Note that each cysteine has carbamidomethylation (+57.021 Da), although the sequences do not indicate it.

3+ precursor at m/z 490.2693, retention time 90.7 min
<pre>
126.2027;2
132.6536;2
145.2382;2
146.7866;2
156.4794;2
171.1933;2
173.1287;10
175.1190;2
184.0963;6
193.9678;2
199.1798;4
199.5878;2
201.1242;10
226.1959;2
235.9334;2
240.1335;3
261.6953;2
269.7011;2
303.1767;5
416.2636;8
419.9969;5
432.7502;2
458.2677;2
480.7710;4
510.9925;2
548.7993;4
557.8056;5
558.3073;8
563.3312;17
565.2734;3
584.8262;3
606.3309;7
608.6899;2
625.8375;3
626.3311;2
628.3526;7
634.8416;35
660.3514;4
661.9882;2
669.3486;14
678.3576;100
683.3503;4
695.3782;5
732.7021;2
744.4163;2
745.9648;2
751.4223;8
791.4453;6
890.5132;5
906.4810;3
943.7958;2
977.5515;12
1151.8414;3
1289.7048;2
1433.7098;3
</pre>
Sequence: LSGPHSVK(succ)FLQR
Confidence: very high, 99%
Formula: C66H105N19O19
Monoisotopic mass: 1467.7834 Da
Explained intensity: 70%
Protein: Aminomethyltransferase, mitochondrial (GCV1, P48015)
Position in protein: 73-84
Species: Saccharomyces cerevisiae
Ions assigned:
<pre>
126.2027;2 [n/a]
132.6536;2 [n/a]
145.2382;2 [n/a]
146.7866;2 [n/a]
156.4794;2 [n/a]
171.1933;2 [n/a]
173.1287;10 [a2]
175.1190;2 [y1]
184.0963;6 [n/a]
193.9678;2 [n/a]
199.1798;4 [n/a]
199.5878;2 [n/a]
201.1242;10 [b2]
226.1959;2 [n/a]
235.9334;2 [n/a]
240.1335;3 [b3-H2O]
261.6953;2 [n/a]
269.7011;2 [n/a]
303.1767;5 [y2]
416.2636;8 [y3]
419.9969;5 [n/a]
432.7502;2 [n/a]
458.2677;2 [n/a]
480.7710;4 [n/a]
510.9925;2 [n/a]
548.7993;4 [y8-H2O(2+)]
557.8056;5 [y8(2+)]
558.3073;8 [n/a]
563.3312;17 [y4]
565.2734;3 [n/a]
584.8262;3 [n/a]
606.3309;7 [y9(2+)]
608.6899;2 [n/a]
625.8375;3 [y10-H2O(2+)]
626.3311;2 [y10-NH3(2+)]
628.3526;7 [n/a]
634.8416;35 [y10(2+)]
660.3514;4 [b7-H2O]
661.9882;2 [n/a]
669.3486;14 [y11-H2O(2+)]
678.3576;100 [b7]
683.3503;4 [n/a]
695.3782;5 [n/a]
732.7021;2 [n/a]
744.4163;2 [n/a]
745.9648;2 [n/a]
751.4223;8 [n/a]
791.4453;6 [y5]
890.5132;5 [y6]
906.4810;3 [b8]
943.7958;2 [n/a]
977.5515;12 [y7]
1151.8414;3 [n/a]
1289.7048;2 [n/a]
1433.7098;3 [n/a]
</pre>

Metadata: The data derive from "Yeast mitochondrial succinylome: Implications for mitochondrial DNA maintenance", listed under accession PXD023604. Sample species: Saccharomyces cerevisiae. The sample: material: mitochondria (mitoplasts); genotype: wild type; extract: anti-succinyllysine enrichment. Protein cleavage by trypsin. MS instrument: LTQ Orbitrap Elite | fragmentation: HCD.